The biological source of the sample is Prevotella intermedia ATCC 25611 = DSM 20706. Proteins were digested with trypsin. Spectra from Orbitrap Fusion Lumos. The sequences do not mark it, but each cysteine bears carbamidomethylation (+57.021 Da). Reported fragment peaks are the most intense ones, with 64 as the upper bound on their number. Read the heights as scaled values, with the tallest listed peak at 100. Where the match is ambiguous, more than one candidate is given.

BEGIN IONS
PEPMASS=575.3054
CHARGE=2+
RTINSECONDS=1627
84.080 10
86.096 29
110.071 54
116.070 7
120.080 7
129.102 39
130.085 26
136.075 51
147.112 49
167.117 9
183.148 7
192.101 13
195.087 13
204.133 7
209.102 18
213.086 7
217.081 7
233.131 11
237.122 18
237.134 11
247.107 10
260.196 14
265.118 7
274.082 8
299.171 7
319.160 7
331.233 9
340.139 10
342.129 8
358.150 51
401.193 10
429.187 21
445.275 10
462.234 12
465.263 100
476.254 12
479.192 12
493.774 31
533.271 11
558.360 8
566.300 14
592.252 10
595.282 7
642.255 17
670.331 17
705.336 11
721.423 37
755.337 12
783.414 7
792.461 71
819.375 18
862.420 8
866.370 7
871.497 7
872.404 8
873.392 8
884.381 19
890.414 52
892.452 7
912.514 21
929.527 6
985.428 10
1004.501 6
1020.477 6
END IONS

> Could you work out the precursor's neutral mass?
1148.596 Da; that is (m/z − 1.00728) times 2.

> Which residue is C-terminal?
That is lysine (K).

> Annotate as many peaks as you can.
y_1 +K: 147.11
y_2 +I: 260.20
y_3 +A: 331.23
y_4 +N: 445.28
y_5 +L: 558.36
y_6 +Y: 721.42
y_7 +A: 792.46
y_8 +H: 929.53
y_8^2: 465.26
y_9^2 +G: 493.77
b_3 +YGH: 358.15
b_4 +A: 429.19
b_5 +Y: 592.25
b_6 +L: 705.34
b_7 +N: 819.38
b_8 +A: 890.41
y_1-H2O: 129.10
y_1-NH3: 130.09
b_3-H2O: 340.14
b_8-H2O: 872.40
b_8-NH3: 873.39
a_4: 401.19
a_8: 862.42
precursor-H2O^2: 566.30
int(GH): 195.09
int(HA): 209.10
int(LNA): 299.17
int(AYLN): 462.23
K-NH3 immonium: 84.08
L/I immonium: 86.10
H immonium: 110.07
Y immonium: 136.08

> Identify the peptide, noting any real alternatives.
YGHAYLNAIK
Assignment confidence: 99%

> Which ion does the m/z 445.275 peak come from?
Ion: y_4. m/z: 445.275. Corresponds to the last 4 residues (NAIK), charge 1+.

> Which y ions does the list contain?
y1, y2, y3, y4, y5, y6, y7, y8 and y9.